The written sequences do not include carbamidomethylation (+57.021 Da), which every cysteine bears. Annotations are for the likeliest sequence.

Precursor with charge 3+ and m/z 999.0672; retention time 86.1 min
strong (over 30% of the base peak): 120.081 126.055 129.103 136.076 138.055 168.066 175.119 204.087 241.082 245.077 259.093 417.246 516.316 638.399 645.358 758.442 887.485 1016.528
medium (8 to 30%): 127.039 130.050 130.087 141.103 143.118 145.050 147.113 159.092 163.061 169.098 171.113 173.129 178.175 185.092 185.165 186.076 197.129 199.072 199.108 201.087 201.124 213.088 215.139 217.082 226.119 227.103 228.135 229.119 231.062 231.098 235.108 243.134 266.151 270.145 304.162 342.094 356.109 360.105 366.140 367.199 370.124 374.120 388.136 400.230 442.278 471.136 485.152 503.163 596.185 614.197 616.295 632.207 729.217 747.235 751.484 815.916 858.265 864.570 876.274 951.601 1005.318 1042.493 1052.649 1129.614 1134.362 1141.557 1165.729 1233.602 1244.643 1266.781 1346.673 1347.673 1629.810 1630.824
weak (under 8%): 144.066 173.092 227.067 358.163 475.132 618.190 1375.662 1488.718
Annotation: 175.119 y1 | 231.098 a2 | 241.082 b2-H2O | 259.093 b2 | 304.162 y2 | 342.094 internal EDD-H2O | 356.109 b3-H2O | 358.163 internal EDL | 360.105 internal EDD | 370.124 internal EEE-H2O | 374.120 b3 | 388.136 internal EEE | 417.246 y3 | 475.132 internal DDED | 485.152 b4-H2O | 503.163 b4 | 516.316 y4 | 614.197 b5-H2O | 632.207 b5 | 645.358 y5 | 729.217 b6-H2O | 747.235 b6 | 758.442 y6 | 858.265 b7-H2O | 876.274 b7 | 887.485 y7 | 1005.318 b8 | 1016.528 y8 | 1129.614 y9 | 1134.362 b9 | 1244.643 y10 | 1488.718 y12
Match: EEDEEDEEEEEDDEDLEELEVLER (prob. 0.99)
PTMs: none
Chemical formula: C119H179N27O63
Intensity explained: 35%
Bonds covered: 19 of 23
Source protein: Reticulon-4 (Rtn4, Q99P72)
Protein's organism: Mus musculus
Neutral mass: 2994.180 Da
Cleavage: one end was not made by the enzyme
Residues whose order the peaks leave open: E10-D12, D13-E14

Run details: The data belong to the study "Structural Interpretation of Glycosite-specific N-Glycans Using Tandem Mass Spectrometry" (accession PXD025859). Sample conditions: organism: Mus musculus; material: brain; treatment: sialidase. Digestion: trypsin. MS instrument: Orbitrap Fusion Lumos | fragmentation: HCD.